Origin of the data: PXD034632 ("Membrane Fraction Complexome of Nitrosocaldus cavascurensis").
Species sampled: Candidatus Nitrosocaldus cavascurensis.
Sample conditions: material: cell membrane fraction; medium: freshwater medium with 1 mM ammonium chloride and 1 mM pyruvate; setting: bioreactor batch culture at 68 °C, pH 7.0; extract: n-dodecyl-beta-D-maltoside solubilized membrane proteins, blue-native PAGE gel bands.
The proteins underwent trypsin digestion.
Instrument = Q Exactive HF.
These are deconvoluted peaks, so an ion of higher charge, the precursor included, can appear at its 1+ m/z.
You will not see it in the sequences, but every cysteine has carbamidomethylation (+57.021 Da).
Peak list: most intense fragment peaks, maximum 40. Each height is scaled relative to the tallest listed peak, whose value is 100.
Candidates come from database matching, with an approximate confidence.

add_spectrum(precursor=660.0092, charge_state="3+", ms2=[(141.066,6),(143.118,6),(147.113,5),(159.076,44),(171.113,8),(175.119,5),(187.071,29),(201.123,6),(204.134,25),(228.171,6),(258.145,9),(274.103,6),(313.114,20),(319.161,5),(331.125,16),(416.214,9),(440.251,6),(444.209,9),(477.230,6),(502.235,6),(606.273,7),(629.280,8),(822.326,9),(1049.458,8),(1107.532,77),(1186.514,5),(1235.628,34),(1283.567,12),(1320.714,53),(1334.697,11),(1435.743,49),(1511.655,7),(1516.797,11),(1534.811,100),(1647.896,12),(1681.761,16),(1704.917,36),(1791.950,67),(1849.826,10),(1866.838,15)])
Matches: {"DASGIVTVKPYKQEEEGK": "secure, 99%"}
Chemical formula: C86H140N22O31
Calculated monoisotopic mass: 1977.0055 Da
Error: +0.1 ppm
Cleavages seen: 11 of 17
Protein: Large ribosomal subunit protein eL31 (rpl31e, A0A2K5ASF2)
Neutral mass: 1977.006 Da
Order not shown by the fragments: D1-A2, P10-E14
Fragment matches: 143.118: internal GI-28 | 147.113: y_1 | 159.076: a_2 | 171.113: internal GI | 187.071: b_2 | 201.123: internal VT | 204.134: y_2 | 228.171: internal VK | 258.145: internal SGI | 274.103: b_3 | 313.114: b_4-18 | 331.125: b_4 | 416.214: a_5 | 444.209: b_5 | 1107.532: y_9 | 1235.628: y_10 | 1334.697: y_11 | 1435.743: y_12 | 1516.797: b_14 | 1534.811: y_13 | 1647.896: y_14 | 1704.917: y_15 | 1791.950: y_16